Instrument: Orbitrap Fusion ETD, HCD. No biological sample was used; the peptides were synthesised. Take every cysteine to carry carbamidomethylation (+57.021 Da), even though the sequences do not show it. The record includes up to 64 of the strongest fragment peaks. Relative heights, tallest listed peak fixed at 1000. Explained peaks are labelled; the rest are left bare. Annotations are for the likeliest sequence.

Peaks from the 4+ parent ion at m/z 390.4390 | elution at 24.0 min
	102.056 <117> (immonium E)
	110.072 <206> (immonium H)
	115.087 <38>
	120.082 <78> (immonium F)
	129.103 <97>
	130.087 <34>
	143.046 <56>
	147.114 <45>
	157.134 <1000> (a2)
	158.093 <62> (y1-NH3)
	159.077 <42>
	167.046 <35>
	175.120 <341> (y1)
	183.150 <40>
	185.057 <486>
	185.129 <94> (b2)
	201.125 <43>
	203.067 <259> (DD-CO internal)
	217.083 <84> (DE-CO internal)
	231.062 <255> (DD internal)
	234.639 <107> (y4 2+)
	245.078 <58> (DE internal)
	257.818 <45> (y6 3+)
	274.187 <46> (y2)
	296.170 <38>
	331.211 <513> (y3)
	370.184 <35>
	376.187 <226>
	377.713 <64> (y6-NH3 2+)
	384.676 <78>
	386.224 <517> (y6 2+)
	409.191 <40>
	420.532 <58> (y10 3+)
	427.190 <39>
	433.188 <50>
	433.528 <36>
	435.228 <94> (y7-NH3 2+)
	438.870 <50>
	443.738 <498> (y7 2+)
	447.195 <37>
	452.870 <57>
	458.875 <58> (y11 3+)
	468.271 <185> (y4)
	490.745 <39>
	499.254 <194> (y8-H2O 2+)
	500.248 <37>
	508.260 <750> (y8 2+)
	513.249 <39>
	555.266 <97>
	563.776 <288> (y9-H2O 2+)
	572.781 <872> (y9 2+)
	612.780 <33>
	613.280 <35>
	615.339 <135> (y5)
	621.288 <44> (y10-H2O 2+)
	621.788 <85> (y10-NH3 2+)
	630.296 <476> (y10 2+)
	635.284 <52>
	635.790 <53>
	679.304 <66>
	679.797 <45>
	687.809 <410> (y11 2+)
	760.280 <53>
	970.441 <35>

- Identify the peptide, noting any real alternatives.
  AIDDEEDRFHGVR (almost certain)

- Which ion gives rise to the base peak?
  m/z 157.134 is assigned as a2, that is, the first 2 residues (AI), charge 1+, minus CO.

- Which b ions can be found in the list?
  b2.

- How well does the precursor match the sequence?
  The error is +6.2 ppm, given a calculated m/z of 390.4366.